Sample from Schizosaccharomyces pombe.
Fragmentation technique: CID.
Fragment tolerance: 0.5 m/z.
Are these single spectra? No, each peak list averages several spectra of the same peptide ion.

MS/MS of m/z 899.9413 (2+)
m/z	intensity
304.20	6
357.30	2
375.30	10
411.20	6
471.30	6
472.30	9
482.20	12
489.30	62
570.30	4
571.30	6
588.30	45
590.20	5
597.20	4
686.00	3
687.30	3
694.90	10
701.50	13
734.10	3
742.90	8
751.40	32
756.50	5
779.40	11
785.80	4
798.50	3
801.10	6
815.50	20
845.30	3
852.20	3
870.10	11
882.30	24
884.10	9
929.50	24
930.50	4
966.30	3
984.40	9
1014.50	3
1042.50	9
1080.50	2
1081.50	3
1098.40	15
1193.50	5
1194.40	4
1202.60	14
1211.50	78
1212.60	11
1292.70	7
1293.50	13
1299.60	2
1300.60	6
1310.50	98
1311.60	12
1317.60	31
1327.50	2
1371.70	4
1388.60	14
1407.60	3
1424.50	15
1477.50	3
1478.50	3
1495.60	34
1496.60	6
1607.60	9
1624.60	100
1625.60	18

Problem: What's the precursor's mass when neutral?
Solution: 1797.868 Da, obtained as 2 × (m/z − 1.00728).

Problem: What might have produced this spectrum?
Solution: Q[Gln->pyro-Glu]SVLADC[Carbamidomethyl]LNNIVNAER
Certainty: almost certain, 99%
Other possibilities: nothing close

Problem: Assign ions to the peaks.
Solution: 304.20 [y2] | 375.30 [y3] | 411.20 [b4] | 471.30 [y4-H2O] | 472.30 [y4-NH3] | 482.20 [b5] | 489.30 [y4] | 570.30 [y5-H2O] | 571.30 [y5-NH3] | 588.30 [y5] | 597.20 [b6] | 694.90 [y12 2+] | 701.50 [y6] | 751.40 [y13 2+] | 798.50 [y7-NH3] | 801.10 [y14 2+] | 815.50 [y7] | 852.20 [b8-H2O] | 870.10 [b8] | 929.50 [y8] | 930.50 [y8 13C] | 966.30 [b9-H2O] | 984.40 [b9] | 1042.50 [y9] | 1080.50 [b10-H2O] | 1081.50 [b10-NH3] | 1098.40 [b10] | 1193.50 [b11-H2O] | 1202.60 [y10] | 1211.50 [b11] | 1212.60 [b11 13C] | 1292.70 [b12-H2O] | 1293.50 [b12-NH3] | 1299.60 [y11-H2O] | 1300.60 [y11-NH3] | 1310.50 [b12] | 1311.60 [b12 13C] | 1317.60 [y11] | 1371.70 [y12-NH3] | 1388.60 [y12] | 1407.60 [b13-NH3] | 1424.50 [b13] | 1478.50 [b14-NH3] | 1495.60 [b14] | 1496.60 [b14 13C] | 1607.60 [b15-NH3] | 1624.60 [b15] | 1625.60 [b15 13C]